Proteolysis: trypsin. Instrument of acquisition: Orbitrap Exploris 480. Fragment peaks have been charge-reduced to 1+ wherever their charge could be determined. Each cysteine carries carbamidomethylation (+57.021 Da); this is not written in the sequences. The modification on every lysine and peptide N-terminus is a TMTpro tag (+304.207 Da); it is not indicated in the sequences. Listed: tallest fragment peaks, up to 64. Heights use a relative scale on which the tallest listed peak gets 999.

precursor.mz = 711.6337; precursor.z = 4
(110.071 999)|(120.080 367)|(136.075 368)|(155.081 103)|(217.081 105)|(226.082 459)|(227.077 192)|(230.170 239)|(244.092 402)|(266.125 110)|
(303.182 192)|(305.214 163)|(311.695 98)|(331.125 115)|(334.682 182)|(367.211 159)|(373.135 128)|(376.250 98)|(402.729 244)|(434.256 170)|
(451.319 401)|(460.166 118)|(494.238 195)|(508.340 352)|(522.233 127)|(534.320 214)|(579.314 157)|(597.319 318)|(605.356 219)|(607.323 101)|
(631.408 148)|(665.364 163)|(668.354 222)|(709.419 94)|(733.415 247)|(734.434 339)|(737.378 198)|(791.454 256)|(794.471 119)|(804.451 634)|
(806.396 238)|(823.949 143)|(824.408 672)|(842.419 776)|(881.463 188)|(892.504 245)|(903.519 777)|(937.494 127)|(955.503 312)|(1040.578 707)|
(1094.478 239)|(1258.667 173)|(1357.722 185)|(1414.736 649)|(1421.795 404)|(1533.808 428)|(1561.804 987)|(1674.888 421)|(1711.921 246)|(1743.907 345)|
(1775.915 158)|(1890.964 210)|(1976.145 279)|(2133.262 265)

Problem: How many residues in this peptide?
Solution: The peptide has 21 residues.

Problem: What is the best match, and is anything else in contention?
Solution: EYASSILGM(ox)TLVTHQTGPEGK (0.99)

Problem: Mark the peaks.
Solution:
y1	451.319
y2	508.340
y4	734.434
y5	791.454
y6	892.504
y8^2	579.314
y9	1258.667
y14	1775.915
b1	434.256
b2	597.319
b3	668.354
b5	842.419
b6	955.503
y14-CH4SO	1711.921
b4-H2O	737.378
b5-H2O	824.408
b6-H2O	937.494
immonium H	110.071
immonium Y	136.075
tag ion	305.214

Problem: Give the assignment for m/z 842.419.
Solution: Peak m/z 842.419 -> b5: the first 5 residues (EYASS), charge 1+.

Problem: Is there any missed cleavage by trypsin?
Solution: Missed cleavages: none.

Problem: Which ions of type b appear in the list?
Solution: b1, b2, b3, b5 and b6.

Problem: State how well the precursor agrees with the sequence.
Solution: The expected m/z is 711.6331, making the error +0.9 ppm.